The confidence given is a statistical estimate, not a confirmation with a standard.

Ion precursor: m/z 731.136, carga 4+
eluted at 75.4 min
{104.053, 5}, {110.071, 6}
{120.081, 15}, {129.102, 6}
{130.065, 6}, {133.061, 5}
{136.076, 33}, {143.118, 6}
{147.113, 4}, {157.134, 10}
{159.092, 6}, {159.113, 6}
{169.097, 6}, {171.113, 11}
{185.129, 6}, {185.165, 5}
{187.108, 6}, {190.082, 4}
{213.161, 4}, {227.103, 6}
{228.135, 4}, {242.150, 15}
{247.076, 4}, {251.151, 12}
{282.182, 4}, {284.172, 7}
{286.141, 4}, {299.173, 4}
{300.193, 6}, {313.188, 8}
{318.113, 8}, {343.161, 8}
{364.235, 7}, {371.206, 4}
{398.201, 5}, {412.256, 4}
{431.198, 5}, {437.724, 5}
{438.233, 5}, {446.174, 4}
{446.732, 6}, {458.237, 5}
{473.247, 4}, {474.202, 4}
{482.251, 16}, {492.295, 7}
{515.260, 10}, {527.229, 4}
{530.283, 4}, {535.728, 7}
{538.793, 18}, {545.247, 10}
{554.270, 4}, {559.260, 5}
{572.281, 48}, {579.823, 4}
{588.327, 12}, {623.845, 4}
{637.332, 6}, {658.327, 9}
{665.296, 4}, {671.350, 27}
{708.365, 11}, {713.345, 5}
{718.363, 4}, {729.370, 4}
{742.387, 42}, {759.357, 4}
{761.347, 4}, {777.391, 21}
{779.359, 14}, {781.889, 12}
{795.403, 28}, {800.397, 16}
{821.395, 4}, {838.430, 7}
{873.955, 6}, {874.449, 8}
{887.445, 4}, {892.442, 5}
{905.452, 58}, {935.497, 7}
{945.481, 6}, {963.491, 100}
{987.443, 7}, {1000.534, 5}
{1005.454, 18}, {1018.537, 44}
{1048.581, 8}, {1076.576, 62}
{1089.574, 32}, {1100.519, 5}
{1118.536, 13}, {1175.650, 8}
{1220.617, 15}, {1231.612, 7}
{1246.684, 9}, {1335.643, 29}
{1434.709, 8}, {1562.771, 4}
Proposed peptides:
#1 LHLQTDSPALVALGAVDMALYAVGGSSHK (prob. 99%)
Mods: none | Chemical formula: C129H209N35O40S | Monoisotopic mass: 2920.5117 Da | Matched intensity: 79% | Backbone bonds with an ion: 25 of 28 | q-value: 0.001 | Protein: Complement C4-B-like (LOC113927201, A0A6J2DQU4) | Residues: 588-616 | Taxon: Zalophus californianus | Neutral mass: 2920.515 Da
Peak assignments:
104.053: imm. M
110.071: imm. H
129.102: y1-H2O
136.076: imm. Y
143.118: int VA-CO
147.113: y1
157.134: int AL-CO
169.097: int PA
171.113: int VA
185.129: int AL
185.165: int LV-CO
213.161: int LV
228.135: int GAV
242.150: int LQ
247.076: int DM
251.151: b2
282.182: int PAL
284.172: y2
286.141: int AVD
313.188: int ALGA
318.113: int DMA
343.161: int GAVD
364.235: b3
371.206: y3
398.201: b7++
431.198: int DMAL
437.724: b8-H2O++
446.732: b8++
458.237: y4
473.247: b9-H2O++
482.251: b9++
492.295: b4
515.260: y5
530.283: b10-NH3++
538.793: b10++
554.270: y6-H2O
572.281: y6
588.327: b11++
623.845: b12++
671.350: y7
708.365: b6
742.387: y8
777.391: b7-H2O
781.889: y16++
795.403: b7
838.430: y17++
873.955: y18++
874.449: b8-H2O
887.445: y9-H2O
905.452: y9
935.497: a9
945.481: b9-H2O
963.491: b9
1000.534: y10-H2O
1018.537: y10
1048.581: a10
1076.576: b10
1089.574: y11
1175.650: b11
1220.617: y12
1246.684: b12
1335.643: y13
1434.709: y14
1562.771: y16

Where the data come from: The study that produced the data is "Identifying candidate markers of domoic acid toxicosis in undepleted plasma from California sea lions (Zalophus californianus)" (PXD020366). Source organism: Zalophus californianus. Sample details: material: plasma, undepleted. The enzyme used for digestion was trypsin. Data acquired on Orbitrap Fusion Lumos.